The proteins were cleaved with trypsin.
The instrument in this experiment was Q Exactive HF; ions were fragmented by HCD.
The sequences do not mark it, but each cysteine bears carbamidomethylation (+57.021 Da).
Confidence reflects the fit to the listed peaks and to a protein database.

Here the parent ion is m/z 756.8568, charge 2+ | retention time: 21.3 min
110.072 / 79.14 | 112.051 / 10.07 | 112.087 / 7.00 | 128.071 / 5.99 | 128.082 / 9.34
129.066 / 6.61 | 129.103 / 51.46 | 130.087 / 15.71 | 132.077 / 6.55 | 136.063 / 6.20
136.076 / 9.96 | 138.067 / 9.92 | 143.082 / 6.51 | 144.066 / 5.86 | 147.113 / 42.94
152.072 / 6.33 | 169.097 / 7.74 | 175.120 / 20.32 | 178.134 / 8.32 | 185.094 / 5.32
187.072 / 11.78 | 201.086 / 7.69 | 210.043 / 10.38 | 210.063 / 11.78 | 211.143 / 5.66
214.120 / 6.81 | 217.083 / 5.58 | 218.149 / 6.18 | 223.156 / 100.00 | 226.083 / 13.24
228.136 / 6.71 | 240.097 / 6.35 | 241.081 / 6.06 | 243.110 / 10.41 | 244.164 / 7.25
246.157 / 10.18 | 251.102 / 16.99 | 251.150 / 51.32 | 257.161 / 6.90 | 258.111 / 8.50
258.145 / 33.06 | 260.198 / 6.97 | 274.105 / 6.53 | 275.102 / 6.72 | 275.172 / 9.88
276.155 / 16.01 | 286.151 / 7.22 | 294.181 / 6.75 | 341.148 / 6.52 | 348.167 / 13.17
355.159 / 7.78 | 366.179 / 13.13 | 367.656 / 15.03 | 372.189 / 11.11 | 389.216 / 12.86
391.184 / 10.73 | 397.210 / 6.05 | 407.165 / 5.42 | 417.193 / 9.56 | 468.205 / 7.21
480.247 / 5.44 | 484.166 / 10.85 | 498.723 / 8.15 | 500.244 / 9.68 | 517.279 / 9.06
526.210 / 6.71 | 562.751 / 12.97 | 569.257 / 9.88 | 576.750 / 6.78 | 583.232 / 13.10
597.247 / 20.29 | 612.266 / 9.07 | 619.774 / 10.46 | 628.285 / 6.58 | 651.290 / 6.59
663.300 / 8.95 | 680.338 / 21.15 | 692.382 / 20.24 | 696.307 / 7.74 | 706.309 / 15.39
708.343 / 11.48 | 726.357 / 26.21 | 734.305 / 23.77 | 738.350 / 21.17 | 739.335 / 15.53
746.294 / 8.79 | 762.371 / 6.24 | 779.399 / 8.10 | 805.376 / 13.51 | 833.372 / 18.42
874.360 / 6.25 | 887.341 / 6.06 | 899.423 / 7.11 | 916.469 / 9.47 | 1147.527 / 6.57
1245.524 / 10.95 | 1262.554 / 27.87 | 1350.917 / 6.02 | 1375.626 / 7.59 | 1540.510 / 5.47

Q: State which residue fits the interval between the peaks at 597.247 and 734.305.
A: The observed gap, 137.058, agrees with the residue mass of histidine (H), 137.059.

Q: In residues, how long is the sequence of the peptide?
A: The peptide has 12 residues.

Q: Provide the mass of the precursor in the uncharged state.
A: With 1.00728 as the proton mass, (m/z − 1.00728) × 2 = 1511.699 Da.

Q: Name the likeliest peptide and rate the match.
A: HIDCAHVYQNQK
Match confidence: 0.99
Could also be: n/a

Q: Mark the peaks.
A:
147.113 y1 +K
275.172 y2 +Q
389.216 y3 +N
517.279 y4 +Q
680.338 y5 +Y
779.399 y6 +V
916.469 y7 +H
1147.527 y9 +CA
1262.554 y10 +D
251.150 b2 +HI
366.179 b3 +D
526.210 b4 +C
597.247 b5 +A
734.305 b6 +H
367.656 b6++
833.372 b7 +V
417.193 b7++
498.723 b8++ +Y
562.751 b9++ +Q
619.774 b10++ +N
129.103 y1-H2O
130.087 y1-NH3
257.161 y2-H2O
258.145 y2-NH3
372.189 y3-NH3
500.244 y4-NH3
762.371 y6-NH3
1245.524 y10-NH3
348.167 b3-H2O
223.156 a2
706.309 a6
805.376 a7
243.110 internal QN
468.205 internal CAHV
110.072 immonium H
136.076 immonium Y

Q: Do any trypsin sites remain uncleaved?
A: There are none.

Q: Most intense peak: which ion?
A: m/z 223.156 represents a2, namely the first 2 residues (HI), charge 1+, minus CO.

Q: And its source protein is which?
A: NADP-dependent oxidoreductase domain-containing protein (CELE_Y39G8B.1, Q9NAI5, Caenorhabditis elegans), residues 42 to 53.

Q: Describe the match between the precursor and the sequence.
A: Expected m/z 756.8542; deviation +3.4 ppm.